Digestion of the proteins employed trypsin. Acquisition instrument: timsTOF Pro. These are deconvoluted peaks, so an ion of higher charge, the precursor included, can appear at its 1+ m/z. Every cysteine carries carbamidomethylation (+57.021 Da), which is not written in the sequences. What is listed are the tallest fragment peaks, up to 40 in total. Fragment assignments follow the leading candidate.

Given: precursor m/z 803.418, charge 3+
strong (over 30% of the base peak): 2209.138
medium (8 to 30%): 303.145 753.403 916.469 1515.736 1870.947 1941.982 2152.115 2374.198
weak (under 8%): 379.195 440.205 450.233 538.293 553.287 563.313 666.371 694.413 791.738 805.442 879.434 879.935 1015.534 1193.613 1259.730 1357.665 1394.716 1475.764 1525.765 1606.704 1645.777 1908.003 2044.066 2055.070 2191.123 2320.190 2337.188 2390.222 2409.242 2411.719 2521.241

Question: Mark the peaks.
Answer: 303.145 y2, 440.205 y3, 450.233 b5-NH3, 538.293 b6, 553.287 y4, 666.371 y5, 753.403 y6, 879.434 y14 2+, 879.935 y14 2+ 13C, 916.469 y7, 1015.534 y8, 1475.764 b14-NH3, 1515.736 y12, 1870.947 y15, 1941.982 y16, 2055.070 y17, 2152.115 y18, 2191.123 y19-H2O, 2209.138 y19, 2320.190 y20-NH3, 2337.188 y20

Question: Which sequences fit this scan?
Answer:
#1 AQGPLAILEHFDTVYSILHHF [secure, 99%]

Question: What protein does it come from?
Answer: Condensin complex subunit 1 (Ncapd2, Q8K2Z4), residues 50 to 70.